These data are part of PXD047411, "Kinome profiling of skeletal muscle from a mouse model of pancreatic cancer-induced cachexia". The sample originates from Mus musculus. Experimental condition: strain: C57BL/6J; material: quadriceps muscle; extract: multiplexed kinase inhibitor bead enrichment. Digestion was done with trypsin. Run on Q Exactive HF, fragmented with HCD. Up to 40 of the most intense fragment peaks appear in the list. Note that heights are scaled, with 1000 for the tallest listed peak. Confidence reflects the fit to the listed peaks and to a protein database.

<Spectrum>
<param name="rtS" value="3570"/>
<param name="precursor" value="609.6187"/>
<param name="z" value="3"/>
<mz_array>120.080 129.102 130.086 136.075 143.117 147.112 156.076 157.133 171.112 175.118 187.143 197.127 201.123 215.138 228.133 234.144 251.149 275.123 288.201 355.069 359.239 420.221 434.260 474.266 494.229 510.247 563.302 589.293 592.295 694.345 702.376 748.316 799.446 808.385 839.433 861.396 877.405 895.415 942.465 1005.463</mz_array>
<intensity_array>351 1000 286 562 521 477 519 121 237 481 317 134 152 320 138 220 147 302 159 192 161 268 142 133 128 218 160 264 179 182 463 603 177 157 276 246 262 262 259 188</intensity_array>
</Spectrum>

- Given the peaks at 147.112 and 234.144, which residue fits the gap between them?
  The gap is 87.032, which matches serine (S), residue mass 87.032.

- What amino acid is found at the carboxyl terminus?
  Lysine, K.

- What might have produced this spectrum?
  #1 KM(ox)EIDDLASNMETVSK, probability 99%

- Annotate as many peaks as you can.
  y1-H2O at 129.102, b6 at 748.316, y1 at 147.112, y1-NH3 at 130.086, y8-H2O at 877.405, y8 at 895.415, b7 at 861.396, y2 at 234.144, y6 at 694.345, y5 at 563.302, y7 at 808.385, y4 at 434.260

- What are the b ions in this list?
  b6 and b7.

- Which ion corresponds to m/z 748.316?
  m/z 748.316 corresponds to b6, i.e. the first 6 residues (KMEIDD), charge 1+.